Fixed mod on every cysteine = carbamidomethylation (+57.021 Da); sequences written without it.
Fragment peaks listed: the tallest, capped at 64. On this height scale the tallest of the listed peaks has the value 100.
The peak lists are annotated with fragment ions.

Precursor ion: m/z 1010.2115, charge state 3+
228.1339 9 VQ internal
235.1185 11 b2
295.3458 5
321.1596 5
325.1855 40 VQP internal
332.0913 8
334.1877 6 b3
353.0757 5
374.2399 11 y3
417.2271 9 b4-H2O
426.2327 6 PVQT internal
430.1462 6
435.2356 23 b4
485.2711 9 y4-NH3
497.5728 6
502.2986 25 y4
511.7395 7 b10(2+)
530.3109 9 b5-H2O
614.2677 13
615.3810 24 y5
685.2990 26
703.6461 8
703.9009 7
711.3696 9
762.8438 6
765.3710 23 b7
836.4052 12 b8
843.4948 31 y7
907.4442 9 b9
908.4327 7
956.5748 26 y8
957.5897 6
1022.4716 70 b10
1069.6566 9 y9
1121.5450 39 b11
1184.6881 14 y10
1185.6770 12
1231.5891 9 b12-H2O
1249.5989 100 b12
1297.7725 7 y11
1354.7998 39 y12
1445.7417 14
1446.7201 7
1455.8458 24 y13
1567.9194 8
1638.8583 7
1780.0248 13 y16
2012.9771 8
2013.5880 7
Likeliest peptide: [+26.0157]-AHVTLGCAADVQPVQTGLDLLDILQQVK - fairly confident
Monoisotopic mass: 3027.6063 Da; Backbone bonds with an ion: 19 of 27; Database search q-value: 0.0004; From protein: 2',3'-cyclic-nucleotide 3'-phosphodiesterase (Cnp, P16330); Protein positions: 328-355

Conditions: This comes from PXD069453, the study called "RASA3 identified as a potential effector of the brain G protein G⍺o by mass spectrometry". Source organism: Mus musculus. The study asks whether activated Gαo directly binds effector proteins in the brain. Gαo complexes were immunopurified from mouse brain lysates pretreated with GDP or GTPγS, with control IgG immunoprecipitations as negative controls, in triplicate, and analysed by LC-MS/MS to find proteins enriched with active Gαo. The sample: material: whole brain lysate immunoprecipitate; treatment: anti-Gαo IP, GDP; dose: 100 µM nucleotide; extract: gel plug in-gel tryptic digest. Protease: trypsin. Instrument: Q Exactive Plus; fragmentation: HCD.